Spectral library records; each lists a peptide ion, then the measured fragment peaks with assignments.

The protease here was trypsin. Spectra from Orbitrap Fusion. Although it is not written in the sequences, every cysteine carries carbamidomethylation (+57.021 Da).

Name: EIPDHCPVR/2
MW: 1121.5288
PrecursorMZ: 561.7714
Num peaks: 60
120.0158 2
129.0659 5
129.1023 11
130.0860 3
145.0969 2
146.3559 2
147.1127 5
158.8486 2
170.1169 2
173.5595 5
175.1187 14 y1
178.4133 2
185.0920 5 int(PD-CO)
195.0763 5
197.1287 13 int(PV)
213.0867 7 int(PD)
215.1388 79 a2
221.1283 25
225.1237 3 b2-H2O
243.1339 4 b2
249.1232 5
274.1846 3 y2
298.0971 2 int(HC)
322.1512 3
334.6679 53 y5++
339.6585 3
350.1451 6 int(PDH)
354.2138 3 y3-NH3
371.2390 25 y3
375.1766 4
383.1748 3 y6-H2O++
392.1812 14 y6++
397.1719 3
399.2117 2
405.7548 2
409.7090 3
415.6982 2
420.6785 3
431.7025 24 y7-H2O++
432.8787 3
437.2558 4
440.7078 100 y7++
441.1182 5
450.8907 4
459.1252 2
482.1826 4
497.2522 4 y8++
509.3120 2
510.1770 9 int(PDHC)
531.2706 36 y4
552.7676 9 prec-H2O++
573.3231 10
589.9940 3
668.3289 53 y5
706.3000 4 int(PDHCPV)
772.4561 4
783.3564 19 y6
873.5045 10
880.4092 82 y7
1010.8155 3
Confidence: 99%

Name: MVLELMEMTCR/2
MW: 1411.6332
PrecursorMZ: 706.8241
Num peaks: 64
120.0805 4
129.1021 13
136.0753 4
147.1124 5
148.0897 4
148.1116 4
148.1196 4
148.1270 6
148.1346 7
148.1418 14
148.1492 19
148.1568 34
148.1649 39
148.1818 42
148.1897 37
148.1974 21
148.2049 13
148.2125 7
148.2197 11
148.2273 6
148.2350 6
148.2422 4
148.2496 4
148.2643 4
158.0995 31
169.1336 5
175.1186 20 y1
185.1646 7
197.1283 4
201.1231 31
203.1210 100 a2
215.1389 24 int(LE-CO)
229.1176 23
231.1156 51 b2
243.1334 34 int(LE)
245.1309 4 int(LM)
258.1445 4
261.0903 11 int(ME)
301.1579 5
312.1552 4
318.1216 13 y2-NH3
344.1999 11 b3
356.2159 6 int(LEL)
374.1730 11 int(ELM)
419.1696 7 y3-NH3
436.1974 14 y3
446.2392 12
473.2413 4 b4
503.2172 5 int(ELME)
550.2090 5 y4-NH3
567.2358 26 y4
662.3140 5
672.2062 4
696.2788 37 y5
827.3203 77 y6
857.4251 4
883.4194 6
884.4265 13
940.4045 77 y7
1051.4347 8 y8-H2O
1069.4441 56 y8
1104.5520 5
1182.5326 67 y9
1227.2463 4
Confidence: 99%

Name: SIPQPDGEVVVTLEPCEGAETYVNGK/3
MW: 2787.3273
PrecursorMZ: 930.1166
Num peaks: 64
173.1284 38 a2
183.1128 12 b2-H2O
187.1440 19 int(TL-CO)
201.1233 14 b2
204.1342 18 y2
215.1389 24 int(TL)
226.1185 56 int(PQ)
230.0956 14 int(PC-CO)
243.1337 11 int(LE)
258.0905 31 int(PC)
282.1810 15
296.1238 7
301.1505 11 y3-NH3
318.1769 43 y3
344.1814 12 int(TLE)
369.1211 7 int(EPC-H2O)
387.1327 26 int(EPC)
399.1509 17 int(PDGE)
411.7031 26
417.2452 24 y4
438.1982 11 int(PQPD)
444.1544 10 int(PCEG)
461.2374 14
498.2195 24 int(PDGEV)
502.7560 51
511.7610 22
515.1924 10 int(PCEGA)
559.2980 12
580.3102 21 y5
597.2881 30 int(PDGEVV)
614.2690 7 y11++
624.2628 32 int(PQPDGE)
626.2234 7
644.2343 17 int(PCEGAE)
654.2872 8 y12-NH3++
662.7958 92 y12++
681.3573 24 y6
695.3369 7 b7
696.3564 20
723.3310 70
727.2701 8
745.2817 9
779.3936 14
797.4043 8
810.3998 20 y7
822.3998 69
881.4376 11 y8
890.3330 7
905.4385 9 b9-H2O
908.3453 10
921.4686 37
923.4509 12 b9
938.4583 42 y9
1004.5054 45 b10-H2O
1007.4125 10
1022.5157 25 b10
1067.5006 27 y10
1204.6230 9 b12-H2O
1227.5314 14 y11
1264.6432 9
1307.5641 12 y12-NH3
1324.5841 100 y12
1435.6167 7 y13-H2O
1453.6276 9 y13
Confidence: 99%

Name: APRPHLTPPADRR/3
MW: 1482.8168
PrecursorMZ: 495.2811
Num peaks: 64
129.1021 9
136.0753 8
141.1018 7 a2
166.1135 36 y2++
169.0968 5 b2
171.1125 6
175.1188 55 y1
207.1234 5 int(PH-CO)
230.6421 5
235.1187 16 int(PH)
237.1338 6
254.1612 9 int(PR)
266.1608 60
271.1876 6
280.1583 29 b5++
299.1577 6 y5-NH3++
307.1865 6 b3-H2O
307.6712 27 y5++
313.2081 7 y2-H2O
314.1927 8 y2-NH3
322.7027 19
325.1975 17 b3
331.2195 26 y2
336.6995 8 b6++
347.1925 13 y6-H2O++
347.6856 8 y6-NH3++
356.1978 44 y6++
364.2209 6
365.2103 6
368.2387 6
378.2187 10 b7-H2O++
381.1771 11 int(PPAD)
387.2249 10 b7++
406.7216 5 y7++
440.2241 6 int(PADR)
458.2349 8
480.6036 6
488.2711 5 int(PRPH)
489.2762 7 prec-H2O+++
531.3140 18 a5
537.2767 20 int(PPADR)
542.2844 5 b5-NH3
554.3044 13
555.2871 14
559.3090 100 b5
580.3234 10 y10++
596.3267 22 y5-H2O
597.3095 17 y5-NH3
614.3347 25 y5
633.3461 6
644.3990 16 a6
651.3536 9
672.3934 7 b6
676.3530 6
693.3776 24 y6-H2O
694.3646 19 y6-NH3
701.4194 5
711.3885 18 y6
713.3933 6
729.4077 14
745.4468 19 a7
755.4288 20 b7-H2O
773.4437 12 b7
1153.6097 8 b11
Confidence: 99%

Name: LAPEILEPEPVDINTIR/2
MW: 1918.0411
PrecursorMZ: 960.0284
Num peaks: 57
175.1187 5 y1
199.1078 11 int(PE-CO)
199.1800 1 int(IL-CO)
215.1390 1 int(TI)
227.1022 47 int(PE)
227.1748 2 int(IL)
229.6478 1
233.1646 2
243.1335 4 int(EI)
244.1287 2
261.1589 1
298.1393 5 int(APE)
312.1551 2 int(PVD)
312.1903 7
338.1335 1
340.1859 33 int(PEI)
353.3490 1
356.2169 2 int(EIL)
357.2118 1
362.2060 2
375.0596 1
383.2289 2 a4
411.2234 9 b4
423.2247 3 int(PEPV)
425.2749 4
453.2693 11 int(PEIL)
469.2311 1 int(LEPE)
479.2867 1
496.3135 2 a5
503.2936 2 y4
524.3065 4 b5
554.3160 1
558.2925 1
566.3508 1
582.3113 9 int(PEILE)
589.3420 2
616.3773 24 y5
653.3538 1
689.1465 1
731.4045 4 y6
748.3460 1
762.2448 1
805.0783 1
866.3450 1
927.5226 23 y8
1056.5647 2 y9
1082.8042 1
1109.5975 1
1136.5834 1 y10-NH3
1153.6185 100 y10
1264.6484 7 y11-H2O
1282.6630 13 y11
1342.6685 5
1344.6893 4
1395.7418 17 y12
1508.8164 2 y13
1779.2109 1
Confidence: 99%